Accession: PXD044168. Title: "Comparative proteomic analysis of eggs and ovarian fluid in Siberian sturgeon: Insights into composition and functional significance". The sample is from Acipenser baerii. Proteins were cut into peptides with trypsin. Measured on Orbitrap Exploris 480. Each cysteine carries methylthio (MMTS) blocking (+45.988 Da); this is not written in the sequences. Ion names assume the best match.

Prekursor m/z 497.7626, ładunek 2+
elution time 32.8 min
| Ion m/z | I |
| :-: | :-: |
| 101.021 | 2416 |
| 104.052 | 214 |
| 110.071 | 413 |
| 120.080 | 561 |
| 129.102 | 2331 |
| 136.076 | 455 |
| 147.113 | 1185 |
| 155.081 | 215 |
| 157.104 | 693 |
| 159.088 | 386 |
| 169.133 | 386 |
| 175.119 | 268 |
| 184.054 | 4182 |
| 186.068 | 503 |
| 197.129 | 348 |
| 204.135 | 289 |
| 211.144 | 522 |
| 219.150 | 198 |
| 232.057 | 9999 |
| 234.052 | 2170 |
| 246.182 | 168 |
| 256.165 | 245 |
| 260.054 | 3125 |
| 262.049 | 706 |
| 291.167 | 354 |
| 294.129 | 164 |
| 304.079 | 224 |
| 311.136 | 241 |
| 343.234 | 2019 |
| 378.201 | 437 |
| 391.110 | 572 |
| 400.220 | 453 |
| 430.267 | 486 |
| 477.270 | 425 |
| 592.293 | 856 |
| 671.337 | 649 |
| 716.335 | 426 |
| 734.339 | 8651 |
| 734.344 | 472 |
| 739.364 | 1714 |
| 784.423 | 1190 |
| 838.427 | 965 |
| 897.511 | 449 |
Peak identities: a2 at 129.102, y7 at 739.364, y1 at 147.113, y8 at 838.427, y6 at 592.293, Imm-F at 120.080, y4 at 378.201, y5 at 477.270, y3 at 291.167, y2 at 204.135, b3 at 256.165
Rank 1: GVVFDVSSGK - 99%
Modified residues: none | Molecular formula: C44H71N11O15 | Calculated mass: 993.5131 Da | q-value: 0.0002